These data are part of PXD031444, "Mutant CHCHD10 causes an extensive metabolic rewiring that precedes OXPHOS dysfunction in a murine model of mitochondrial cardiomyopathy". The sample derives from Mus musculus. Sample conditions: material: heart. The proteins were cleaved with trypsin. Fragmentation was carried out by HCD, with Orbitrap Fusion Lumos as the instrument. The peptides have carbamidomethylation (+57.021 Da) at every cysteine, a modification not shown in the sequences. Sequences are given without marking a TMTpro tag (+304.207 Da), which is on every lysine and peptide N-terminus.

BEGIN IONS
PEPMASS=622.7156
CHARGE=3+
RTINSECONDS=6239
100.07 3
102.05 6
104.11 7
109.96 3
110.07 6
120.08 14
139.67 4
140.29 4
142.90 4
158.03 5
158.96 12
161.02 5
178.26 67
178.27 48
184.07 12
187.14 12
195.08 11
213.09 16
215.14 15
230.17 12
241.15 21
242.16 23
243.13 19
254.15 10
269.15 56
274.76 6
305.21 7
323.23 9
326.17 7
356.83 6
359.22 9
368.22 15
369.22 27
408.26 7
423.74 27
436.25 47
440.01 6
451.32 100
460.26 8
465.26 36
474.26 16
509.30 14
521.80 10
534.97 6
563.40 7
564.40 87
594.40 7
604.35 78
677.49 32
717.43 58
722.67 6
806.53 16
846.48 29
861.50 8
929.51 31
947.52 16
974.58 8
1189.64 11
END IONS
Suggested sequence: MPALETLEILK (confidence 0.99)
PTMs: only the fixed ones; Formula: C73[13C]14H150N14[15N]4O23S; Theoretical neutral mass: 1865.1193 Da; Mass error: +3.0 ppm; Cleavages seen: 9 of 10; Order taken from the database: P2-A3
Explained peaks: 451.32 (y1), 564.40 (y2), 677.49 (y3), 806.53 (y4), 436.25 (b1), 604.35 (b3), 717.43 (b4), 846.48 (b5), 947.52 (b6), 1189.64 (b8), 929.51 (b6-H2O), 408.26 (a1), 187.14 (TL-CO internal), 215.14 (TL internal), 243.13 (LE internal), 102.05 (immonium E), 305.21 (whole tag)